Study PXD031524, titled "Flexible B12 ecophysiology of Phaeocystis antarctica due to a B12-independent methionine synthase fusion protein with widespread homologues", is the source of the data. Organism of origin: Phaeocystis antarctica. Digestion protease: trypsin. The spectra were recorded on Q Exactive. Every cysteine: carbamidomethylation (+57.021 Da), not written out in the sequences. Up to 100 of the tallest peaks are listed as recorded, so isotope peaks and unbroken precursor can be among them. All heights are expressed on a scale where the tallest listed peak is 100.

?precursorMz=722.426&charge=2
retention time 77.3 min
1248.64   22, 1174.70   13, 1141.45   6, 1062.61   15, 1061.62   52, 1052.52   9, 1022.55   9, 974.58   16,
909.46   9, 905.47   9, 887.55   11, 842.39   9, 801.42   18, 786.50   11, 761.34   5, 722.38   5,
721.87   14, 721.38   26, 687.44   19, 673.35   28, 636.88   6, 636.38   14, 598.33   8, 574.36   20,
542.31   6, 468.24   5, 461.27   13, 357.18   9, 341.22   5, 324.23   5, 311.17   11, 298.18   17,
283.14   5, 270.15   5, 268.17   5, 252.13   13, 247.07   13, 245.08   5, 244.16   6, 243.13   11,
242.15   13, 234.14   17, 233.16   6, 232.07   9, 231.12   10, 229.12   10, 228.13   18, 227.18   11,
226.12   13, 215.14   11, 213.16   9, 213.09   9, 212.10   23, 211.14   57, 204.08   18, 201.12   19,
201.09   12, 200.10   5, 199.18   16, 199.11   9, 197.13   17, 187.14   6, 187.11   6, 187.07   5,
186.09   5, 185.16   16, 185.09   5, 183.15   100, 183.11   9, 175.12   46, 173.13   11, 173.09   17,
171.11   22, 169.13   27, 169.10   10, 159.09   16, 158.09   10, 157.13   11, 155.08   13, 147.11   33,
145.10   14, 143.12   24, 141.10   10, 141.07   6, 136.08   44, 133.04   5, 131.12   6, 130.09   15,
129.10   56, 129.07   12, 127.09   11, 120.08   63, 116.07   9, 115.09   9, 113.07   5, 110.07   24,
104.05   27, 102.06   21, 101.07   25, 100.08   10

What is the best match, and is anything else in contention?
- ATPLSSTVILNLSK (prob. 99%)

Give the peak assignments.
129.10	y1-H2O
130.09	y1-NH3
145.10	a2
147.11	y1
155.08	b2-H2O
173.09	b2
234.14	y2
242.15	a3
252.13	b3-H2O
270.15	b3
298.18	PLS internal
341.22	ILN internal
461.27	y4
574.36	y5
636.38	y12++
636.88	y12++ isotope
687.44	y6
786.50	y7
887.55	y8
974.58	y9
1061.62	y10
1174.70	y11

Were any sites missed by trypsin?
The peptide contains none.

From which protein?
DNA sliding clamp PCNA (PANT1444_LOCUS20994, A0A7S0NGB5), residues 219 to 232.

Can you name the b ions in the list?
b2 and b3.

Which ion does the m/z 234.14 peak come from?
The signal at m/z 234.14 is annotated y2: the last 2 residues (SK), charge 1+.